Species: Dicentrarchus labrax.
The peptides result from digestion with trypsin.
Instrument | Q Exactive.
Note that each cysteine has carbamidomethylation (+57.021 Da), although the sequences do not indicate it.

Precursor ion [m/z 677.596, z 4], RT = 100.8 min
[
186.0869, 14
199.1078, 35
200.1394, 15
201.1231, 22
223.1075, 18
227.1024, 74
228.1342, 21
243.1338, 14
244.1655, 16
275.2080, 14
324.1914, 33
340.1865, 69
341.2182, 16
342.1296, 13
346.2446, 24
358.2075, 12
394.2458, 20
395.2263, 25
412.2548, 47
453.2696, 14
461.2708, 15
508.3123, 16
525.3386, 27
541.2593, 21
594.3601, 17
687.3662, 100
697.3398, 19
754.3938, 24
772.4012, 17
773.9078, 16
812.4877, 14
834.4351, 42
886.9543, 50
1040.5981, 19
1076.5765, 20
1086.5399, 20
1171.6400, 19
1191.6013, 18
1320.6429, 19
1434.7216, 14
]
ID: QVLALCSYPELLEDNKFPEDAKK [0.99]
PTMs: only the fixed ones | Chemical formula: C121H191N29O39S | Theoretical neutral mass: 2706.3575 Da | Bonds covered: 15 of 22 | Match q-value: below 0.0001 | Neutral mass: 2706.355 Da | Residues whose order the peaks leave open: Q1-V2, C6-S7, P9-E10, N15-K16, P18-E19
Peak annotations: 275.2080 y2 | 346.2446 y3 | 461.2708 y4 | 687.3662 y6 | 834.4351 y7 | 1076.5765 y9 | 1191.6013 y10 | 1320.6429 y11 | 773.9078 y13^2 | 886.9543 y15^2 | 228.1342 b2 | 341.2182 b3 | 412.2548 b4 | 525.3386 b5 | 772.4012 b7 | 324.1914 b3-NH3 | 394.2458 b4-H2O | 395.2263 b4-NH3 | 508.3123 b5-NH3 | 754.3938 b7-H2O | 200.1394 a2 | 199.1078 PE-CO internal | 227.1024 PE internal | 243.1338 EL internal | 340.1865 PEL internal | 342.1296 PED internal | 453.2696 PELL internal | 541.2593 PEDAK internal | 697.3398 PELLED internal